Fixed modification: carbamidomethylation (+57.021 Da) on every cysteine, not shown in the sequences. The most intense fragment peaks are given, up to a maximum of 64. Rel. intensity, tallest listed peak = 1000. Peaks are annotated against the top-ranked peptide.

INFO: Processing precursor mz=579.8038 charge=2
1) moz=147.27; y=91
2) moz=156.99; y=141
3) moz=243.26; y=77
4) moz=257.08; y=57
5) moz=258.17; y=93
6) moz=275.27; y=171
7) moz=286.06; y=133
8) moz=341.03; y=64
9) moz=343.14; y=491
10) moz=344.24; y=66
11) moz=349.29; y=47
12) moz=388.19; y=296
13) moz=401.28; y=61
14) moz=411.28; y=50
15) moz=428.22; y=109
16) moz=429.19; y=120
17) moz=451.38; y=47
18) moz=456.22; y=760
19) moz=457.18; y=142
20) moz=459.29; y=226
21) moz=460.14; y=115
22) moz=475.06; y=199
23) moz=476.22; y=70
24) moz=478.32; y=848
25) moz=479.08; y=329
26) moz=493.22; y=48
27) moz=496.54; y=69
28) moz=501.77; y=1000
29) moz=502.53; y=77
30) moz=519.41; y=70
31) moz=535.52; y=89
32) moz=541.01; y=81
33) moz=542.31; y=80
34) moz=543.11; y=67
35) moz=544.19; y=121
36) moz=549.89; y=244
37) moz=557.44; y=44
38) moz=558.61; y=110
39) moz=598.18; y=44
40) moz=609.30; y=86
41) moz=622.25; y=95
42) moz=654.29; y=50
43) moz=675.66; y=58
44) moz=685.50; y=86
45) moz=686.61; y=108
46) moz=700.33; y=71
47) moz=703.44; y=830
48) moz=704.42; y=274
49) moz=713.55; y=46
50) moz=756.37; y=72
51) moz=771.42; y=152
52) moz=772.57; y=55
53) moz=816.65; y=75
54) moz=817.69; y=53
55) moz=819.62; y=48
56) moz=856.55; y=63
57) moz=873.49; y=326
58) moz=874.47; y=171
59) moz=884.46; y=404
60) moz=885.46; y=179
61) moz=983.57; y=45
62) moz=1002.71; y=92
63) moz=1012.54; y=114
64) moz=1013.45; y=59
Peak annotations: 147.27 (y1), 275.27 (y2), 388.19 (y3), 459.29 (y4), 703.44 (y6), 873.49 (y8), 501.77 (y9^2+), 156.99 (b1), 286.06 (b2), 343.14 (b3), 456.22 (b4), 700.33 (b6), 771.42 (b7), 884.46 (b8), 1012.54 (b9), 257.08 (y2-H2O), 428.22 (a4), 258.17 (a2 or y2-NH3), 457.18 (b4 isotope), 704.42 (y6 isotope), 772.57 (b7 isotope), 874.47 (y8 isotope), 885.46 (b8 isotope), 1013.45 (b9 isotope)
Proposed peptides:
  [Carbamyl]-LEGLEDALQK (0.90)
Modified residues: carbamylation on the N-terminus; Theoretical neutral mass: 1157.5928 Da; Precursor mass error: +0.2 ppm; Intensity explained: 60%; Backbone bonds with an ion: 8 of 9; Order not shown by the fragments: E5-D6

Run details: The sample analysed here came from Homo sapiens. Experimental condition: strain: 38HK (HPV38 E6/E7-transformed keratinocytes); material: nuclear protein extract; extract: tandem affinity purification (IgG then calmodulin). The digesting enzyme was trypsin. Note that the data were acquired on LTQ Orbitrap Elite with CID fragmentation. Expect fragment mass errors of up to 0.5 m/z.